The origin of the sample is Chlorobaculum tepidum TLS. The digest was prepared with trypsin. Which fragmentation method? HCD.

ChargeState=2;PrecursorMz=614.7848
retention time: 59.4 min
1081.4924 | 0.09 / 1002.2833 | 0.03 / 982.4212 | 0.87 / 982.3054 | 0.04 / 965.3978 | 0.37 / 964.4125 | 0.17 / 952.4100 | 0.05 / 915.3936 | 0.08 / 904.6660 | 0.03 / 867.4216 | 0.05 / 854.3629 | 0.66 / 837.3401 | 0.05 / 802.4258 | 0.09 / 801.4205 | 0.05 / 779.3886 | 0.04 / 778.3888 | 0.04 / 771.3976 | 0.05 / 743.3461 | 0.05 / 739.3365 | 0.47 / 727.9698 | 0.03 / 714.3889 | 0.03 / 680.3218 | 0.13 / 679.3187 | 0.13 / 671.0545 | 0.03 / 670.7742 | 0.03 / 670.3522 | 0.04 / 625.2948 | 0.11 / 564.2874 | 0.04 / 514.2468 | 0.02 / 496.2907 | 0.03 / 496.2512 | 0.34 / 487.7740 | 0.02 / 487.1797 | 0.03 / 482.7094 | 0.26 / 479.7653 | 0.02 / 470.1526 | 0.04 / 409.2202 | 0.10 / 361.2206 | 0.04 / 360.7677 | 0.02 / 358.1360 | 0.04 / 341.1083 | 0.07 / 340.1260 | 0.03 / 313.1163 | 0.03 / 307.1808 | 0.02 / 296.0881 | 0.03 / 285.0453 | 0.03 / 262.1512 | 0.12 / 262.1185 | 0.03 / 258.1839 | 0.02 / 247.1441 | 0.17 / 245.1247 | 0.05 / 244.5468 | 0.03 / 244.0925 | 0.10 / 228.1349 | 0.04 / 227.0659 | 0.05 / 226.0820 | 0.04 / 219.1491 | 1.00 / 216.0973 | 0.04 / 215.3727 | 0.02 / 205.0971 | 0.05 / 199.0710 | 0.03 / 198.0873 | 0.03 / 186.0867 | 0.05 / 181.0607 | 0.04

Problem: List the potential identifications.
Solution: FVQDNESFSR - 99%

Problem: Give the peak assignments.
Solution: y2 = 262.1512, y3 = 409.2202, y4 = 496.2512, y5 = 625.2948, y6 = 739.3365, y7 = 854.3629, y8 = 982.4212, y9 = 1081.4924, b2 = 247.1441, y2-NH3 = 245.1247, y7-NH3 = 837.3401, y8-H2O = 964.4125, y8-NH3 = 965.3978, y8-H2O^2 = 482.7094, a2 = 219.1491, internal QD-CO = 216.0973, internal VQ = 228.1349, internal QD = 244.0925, internal QDN = 358.1360, internal QDNE = 487.1797

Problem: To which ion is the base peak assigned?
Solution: The ion a2 accounts for m/z 219.1491: the first 2 residues (FV), charge 1+, minus CO.